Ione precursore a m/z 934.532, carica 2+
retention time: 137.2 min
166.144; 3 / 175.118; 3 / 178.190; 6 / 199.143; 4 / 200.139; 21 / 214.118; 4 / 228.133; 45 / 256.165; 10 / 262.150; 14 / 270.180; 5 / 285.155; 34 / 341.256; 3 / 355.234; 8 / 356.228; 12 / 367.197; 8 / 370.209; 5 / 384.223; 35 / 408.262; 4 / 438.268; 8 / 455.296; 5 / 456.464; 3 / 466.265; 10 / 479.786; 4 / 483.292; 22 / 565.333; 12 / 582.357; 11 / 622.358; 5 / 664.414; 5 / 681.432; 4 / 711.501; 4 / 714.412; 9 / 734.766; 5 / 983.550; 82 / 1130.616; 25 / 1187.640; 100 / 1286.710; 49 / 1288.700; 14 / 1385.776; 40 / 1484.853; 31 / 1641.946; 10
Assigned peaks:
175.12 y1+
199.14 int(VV)
200.14 a2+
228.13 b2+
256.17 int(GVV)
262.15 y2+
270.18 int(IGV)
285.16 b3+
355.23 int(GVVV)
356.23 a4+
367.20 b4-NH3+
384.22 b4+
455.30 a5+
466.27 b5-NH3+
483.29 b5+
565.33 b6-NH3+
582.36 b6+
681.43 b7+
714.41 y6+
983.55 y9+
1130.62 y10+
1187.64 y11+
1286.71 y12+
1385.78 y13+
1484.85 y14+
Best candidate: NIGVVVVGFPATPIIESR [firm, 99%]
Modifications: none | Chemical formula: C86H142N22O24 | Bond coverage: 11 of 17 | Source protein: Serine palmitoyltransferase 2 (SPTLC2, O15270) | Species: Homo sapiens | Neutral mass: 1867.049 Da | Order not shown by the fragments: N1-I2, P10-T12, P13-E16

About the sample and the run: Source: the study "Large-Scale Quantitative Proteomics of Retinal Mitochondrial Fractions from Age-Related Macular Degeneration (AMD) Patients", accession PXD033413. Derived from Homo sapiens. Conditions of this sample: material: retinal pigment epithelium, organelle-enriched fraction; clinical group: early AMD (Minnesota Grading System stage 2). The proteins had been digested by trypsin. Mass spectrometer used: Orbitrap Fusion Lumos.